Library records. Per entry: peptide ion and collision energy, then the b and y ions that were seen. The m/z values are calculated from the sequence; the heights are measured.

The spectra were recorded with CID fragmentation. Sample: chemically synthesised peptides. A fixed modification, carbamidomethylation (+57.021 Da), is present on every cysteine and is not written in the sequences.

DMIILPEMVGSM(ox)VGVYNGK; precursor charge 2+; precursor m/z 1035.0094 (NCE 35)
360.159:5459 "b3"
473.243:4795 "b4"
481.241:5117 "y4"
580.309:1589 "y5"
586.327:5186 "b5"
629.302:506 "y12^2+"
637.330:6343 "y6"
683.380:840 "b6"
736.399:2939 "y7"
798.892:1564 "y15^2+"
812.422:1356 "b7"
855.434:236 "y16^2+"
883.434:1456 "y8"
943.463:1133 "b8"
970.466:1543 "y9"
977.496:709 "y18^2+"
1027.488:1600 "y10"
1099.553:704 "b10"
1126.556:720 "y11"
1186.585:401 "b11"
1257.597:1188 "y12"
1333.620:598 "b12"
1386.639:377 "y13"
1432.688:2070 "b13"
1483.692:10000 "y14"
1489.710:1078 "b14"
1588.778:1282 "b15"
1596.776:1931 "y15"
1709.860:132 "y16"
1751.842:474 "b16"
1865.885:231 "b17"

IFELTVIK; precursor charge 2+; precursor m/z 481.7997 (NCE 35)
147.113:104 "y1"
260.197:171 "y2"
261.160:2622 "b2"
287.202:11 "y5^2+"
359.265:143 "y3"
390.202:823 "b3"
425.258:208 "y7^2+"
460.313:593 "y4"
503.286:169 "b4"
573.397:2050 "y5"
604.334:50 "b5"
702.440:10000 "y6"
703.403:2773 "b6"
816.487:329 "b7"
849.508:2017 "y7"

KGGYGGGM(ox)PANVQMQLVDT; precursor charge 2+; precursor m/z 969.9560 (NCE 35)
334.161:60 "y3"
406.208:382 "b4"
411.184:42 "b9^2+"
447.245:341 "y4"
463.230:254 "b5"
520.251:279 "b6"
553.258:90 "b12^2+"
575.304:613 "y5"
577.273:543 "b7"
617.288:195 "b13^2+"
682.808:480 "b14^2+"
706.344:908 "y6"
724.308:5542 "b8"
746.837:2185 "b15^2+"
803.379:6304 "b16^2+"
821.361:950 "b9"
834.403:1183 "y7"
852.913:8667 "b17^2+"
892.398:2064 "b10"
910.427:10000 "b18^2+"
933.471:696 "y8"
1006.441:1367 "b11"
1047.514:433 "y9"
1105.510:3689 "b12"
1118.551:58 "y10"
1215.604:3105 "y11"
1233.568:2339 "b13"
1362.639:165 "y12"
1364.609:2573 "b14"
1419.661:153 "y13"
1476.682:234 "y14"
1492.667:1669 "b15"
1533.704:325 "y15"
1605.751:557 "b16"
1696.767:43 "y16"
1704.820:135 "b17"
1753.788:44 "y17"
1810.810:10 "y18"

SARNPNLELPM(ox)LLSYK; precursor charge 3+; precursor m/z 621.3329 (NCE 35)
199.108:48 "y3^2+"
215.114:58 "b4^2+"
310.176:223 "y2"
312.192:186 "y5^2+"
315.178:99 "b3"
320.662:299 "b6^2+"
377.204:850 "b7^2+"
397.208:2179 "y3"
429.220:267 "b4"
434.236:4702 "y7^2+"
441.725:2759 "b8^2+"
490.778:2891 "y8^2+"
498.267:7061 "b9^2+"
510.292:559 "y4"
526.273:88 "b5"
546.793:399 "b10^2+"
555.299:617 "y9^2+"
611.841:544 "y10^2+"
623.376:35 "y5"
640.316:602 "b6"
668.863:257 "y11^2+"
676.853:1213 "b12^2+"
717.389:269 "y12^2+"
733.395:3489 "b13^2+"
753.400:541 "b7"
770.412:273 "y6"
774.411:88 "y13^2+"
776.911:544 "b14^2+"
852.461:289 "y14^2+"
858.443:469 "b15^2+"
867.464:10000 "y7"
882.443:1593 "b8"
980.549:1708 "y8"
995.527:1866 "b9"
1092.580:66 "b10"
1109.591:746 "y9"
1222.675:134 "y10"

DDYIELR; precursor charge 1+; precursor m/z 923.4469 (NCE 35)
288.203:707 "y2"
394.124:255 "b3"
417.246:41 "y3"
507.209:179 "b4"
530.330:51 "y4"
636.251:290 "b5"
693.393:10000 "y5"
749.335:186 "b6"
808.420:4543 "y6"

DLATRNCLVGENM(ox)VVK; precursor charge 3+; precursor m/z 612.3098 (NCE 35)
173.128:10 "y3^2+"
229.118:561 "b2"
246.181:182 "y2"
279.156:38 "b5^2+"
300.155:278 "b3"
303.668:32 "y5^2+"
336.177:82 "b6^2+"
345.250:181 "y3"
368.189:86 "y6^2+"
396.700:780 "y7^2+"
401.203:149 "b4"
416.193:718 "b7^2+"
446.234:2361 "y8^2+"
472.735:4219 "b8^2+"
492.285:159 "y4"
502.776:447 "y9^2+"
522.269:5459 "b9^2+"
550.779:1156 "b10^2+"
557.304:451 "b5"
582.791:320 "y10^2+"
606.328:1020 "y5"
615.301:15 "b11^2+"
639.813:147 "y11^2+"
671.347:285 "b6"
672.322:360 "b12^2+"
717.863:568 "y12^2+"
735.371:1076 "y6"
745.840:595 "b13^2+"
768.387:2429 "y13^2+"
792.392:10000 "y7"
795.374:1716 "b14^2+"
803.906:8330 "y14^2+"
831.378:619 "b7"
844.908:6680 "b15^2+"
891.460:4453 "y8"
944.462:1849 "b8"
1004.544:177 "y9"
1043.530:657 "b9"
1100.552:38 "b10"
1164.575:7 "y10"
1229.594:5 "b11"
1343.637:5 "b12"

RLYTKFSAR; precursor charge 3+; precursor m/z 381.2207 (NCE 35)
167.098:37 "y3^2+"
175.119:930 "y1"
217.132:73 "b3^2+"
240.632:1764 "y4^2+"
246.156:831 "y2"
267.655:133 "b4^2+"
270.192:481 "b2"
304.679:533 "y5^2+"
331.703:370 "b5^2+"
333.188:4951 "y3"
355.203:702 "y6^2+"
405.237:2632 "b6^2+"
433.256:1493 "b3"
448.753:248 "b7^2+"
480.257:10000 "y4"
484.272:654 "b8^2+"
493.277:649 "y8^2+"
534.303:3936 "b4"
608.352:393 "y5"
662.398:1559 "b5"
709.399:56 "y6"
809.467:10 "b6"
872.462:18 "y7"
985.547:2 "y8"

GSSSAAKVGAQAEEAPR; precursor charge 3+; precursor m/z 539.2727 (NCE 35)
172.108:14 "y3^2+"
175.119:92 "y1"
232.093:58 "b3"
236.629:38 "y4^2+"
272.172:701 "y2"
295.151:2 "b7^2+"
301.151:473 "y5^2+"
319.125:264 "b4"
336.669:479 "y6^2+"
343.209:1088 "y3"
373.196:174 "b9^2+"
390.162:1276 "b5"
400.698:735 "y7^2+"
408.714:201 "b10^2+"
436.217:627 "y8^2+"
461.199:402 "b6"
464.728:367 "y9^2+"
472.251:2930 "y4"
472.743:2930 "b11^2+"
508.262:2117 "b12^2+"
514.262:894 "y10^2+"
572.783:915 "b13^2+"
578.309:1827 "y11^2+"
589.294:352 "b7"
601.294:2267 "y5"
613.828:10000 "y12^2+"
637.305:1251 "b14^2+"
649.347:4280 "y13^2+"
672.331:2515 "y6"
688.362:412 "b8"
692.863:3115 "y14^2+"
721.350:115 "b16^2+"
736.379:2539 "y15^2+"
745.384:427 "b9"
800.390:239 "y7"
816.421:695 "b10"
871.427:60 "y8"
928.448:49 "y9"
944.480:253 "b11"
1015.517:116 "b12"
1027.517:13 "y10"
1273.602:5 "b14"

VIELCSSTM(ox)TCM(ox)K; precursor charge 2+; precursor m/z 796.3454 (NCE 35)
294.148:688 "y2"
342.202:2291 "b3"
402.158:63 "y6^2+"
454.179:1871 "y3"
455.286:2260 "b4"
489.190:47 "y8^2+"
555.227:5498 "y4"
569.206:742 "y9^2+"
615.317:2421 "b5"
625.748:3608 "y10^2+"
690.269:6060 "y11^2+"
702.262:4004 "y5"
702.349:4004 "b6"
746.811:867 "y12^2+"
789.381:102 "b7"
803.310:1881 "y6"
890.342:5498 "y7"
890.429:5498 "b8"
977.374:9399 "y8"
1037.464:2428 "b9"
1137.404:10000 "y9"
1138.512:4531 "b10"
1250.488:3926 "y10"
1298.542:559 "b11"
1379.531:1748 "y11"
1445.578:1101 "b12"